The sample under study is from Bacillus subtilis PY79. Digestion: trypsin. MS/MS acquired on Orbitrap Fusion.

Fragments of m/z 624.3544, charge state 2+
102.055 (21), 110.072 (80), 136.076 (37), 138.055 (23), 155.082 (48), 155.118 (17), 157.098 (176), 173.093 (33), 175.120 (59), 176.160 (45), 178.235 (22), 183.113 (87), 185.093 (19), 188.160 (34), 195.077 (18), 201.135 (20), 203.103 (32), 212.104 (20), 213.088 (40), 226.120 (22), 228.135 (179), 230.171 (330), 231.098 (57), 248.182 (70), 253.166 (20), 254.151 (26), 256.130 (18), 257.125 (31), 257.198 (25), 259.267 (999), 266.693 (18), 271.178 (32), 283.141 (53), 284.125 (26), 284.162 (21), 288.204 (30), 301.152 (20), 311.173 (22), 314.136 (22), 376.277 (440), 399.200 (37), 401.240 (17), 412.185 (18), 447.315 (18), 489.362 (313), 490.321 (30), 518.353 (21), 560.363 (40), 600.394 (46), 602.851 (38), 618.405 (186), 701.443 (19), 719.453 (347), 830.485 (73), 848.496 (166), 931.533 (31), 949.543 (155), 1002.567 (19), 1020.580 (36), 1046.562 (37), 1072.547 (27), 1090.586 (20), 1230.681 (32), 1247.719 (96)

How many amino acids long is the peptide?
The peptide has 10 residues.

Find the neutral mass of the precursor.
The neutral mass is 1246.694 Da, from (m/z − 1.00728) × 2.

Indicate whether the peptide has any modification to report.
Yes, list a TMT 6/10/11-plex tag on K10.

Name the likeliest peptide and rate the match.
VGAATETELK[+229.1629] [secure, 99%]

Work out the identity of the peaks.
y1 376.277
y4 719.453
tag ion 230.171
y2 489.362
y3 618.405
b3 228.135
b2 157.098
y5 848.496
y6 949.543
y5-H2O 830.485
int TE 231.098
int AT-H2O 155.082
y3-H2O 600.394
int TE-H2O 213.088
y7 1020.580
int AT 173.093
int TE-CO 203.103
y6-H2O 931.533
Imm-E 102.055
int GAAT 301.152
y7-H2O 1002.567
y4-H2O 701.443

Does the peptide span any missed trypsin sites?
None were missed.